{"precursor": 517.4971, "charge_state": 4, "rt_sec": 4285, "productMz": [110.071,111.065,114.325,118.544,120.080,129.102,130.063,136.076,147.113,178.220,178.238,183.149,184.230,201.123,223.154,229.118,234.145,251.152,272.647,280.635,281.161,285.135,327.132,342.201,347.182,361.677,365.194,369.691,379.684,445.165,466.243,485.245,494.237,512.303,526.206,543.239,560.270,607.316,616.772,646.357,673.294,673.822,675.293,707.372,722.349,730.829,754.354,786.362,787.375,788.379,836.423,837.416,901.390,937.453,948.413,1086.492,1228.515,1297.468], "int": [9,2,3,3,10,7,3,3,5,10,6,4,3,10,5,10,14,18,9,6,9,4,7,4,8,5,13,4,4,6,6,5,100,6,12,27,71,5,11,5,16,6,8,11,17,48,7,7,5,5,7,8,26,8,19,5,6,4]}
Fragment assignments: 147.113 (y1) | 234.145 (y2) | 560.270 (y5) | 280.635 (y5++) | 675.293 (y6) | 788.379 (y7) | 948.413 (y8) | 543.239 (y9++) | 616.772 (y10++) | 730.829 (y12++) | 787.375 (y13++) | 251.152 (b2) | 365.194 (b3) | 494.237 (b4) | 607.316 (b5) | 722.349 (b6) | 361.677 (b6++) | 754.354 (b12++) | 129.102 (y1-H2O) | 347.182 (b3-H2O) | 223.154 (a2) | 466.243 (a4) | 201.123 (internal ID-CO) | 229.118 (internal ID) | 285.135 (internal FH) | 327.132 (internal DPN) | 342.201 (internal IDL) | 445.165 (internal FHC[+57.0215]) | 526.206 (internal HC[+57.0215]ID) | 110.071 (immonium H) | 120.080 (immonium F)
Proposed peptide: HLNEIDLFHC[+57.0215]IDPNDSK
Conf.: very high, 99%
Mods: carbamidomethylation on C10
Formula: C89H135N25O30S
Calculated mass: 2065.9527 Da
Mass error: +3.2 ppm
Cleavages seen: 13 of 16

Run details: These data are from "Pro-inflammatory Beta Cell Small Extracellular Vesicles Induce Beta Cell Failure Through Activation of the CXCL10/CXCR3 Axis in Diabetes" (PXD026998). The sample was prepared from Mus musculus. Experimental condition: strain: MIN6; material: small extracellular vesicles from beta cells. Protease: trypsin. Spectra were recorded on Orbitrap Fusion Lumos using HCD fragmentation.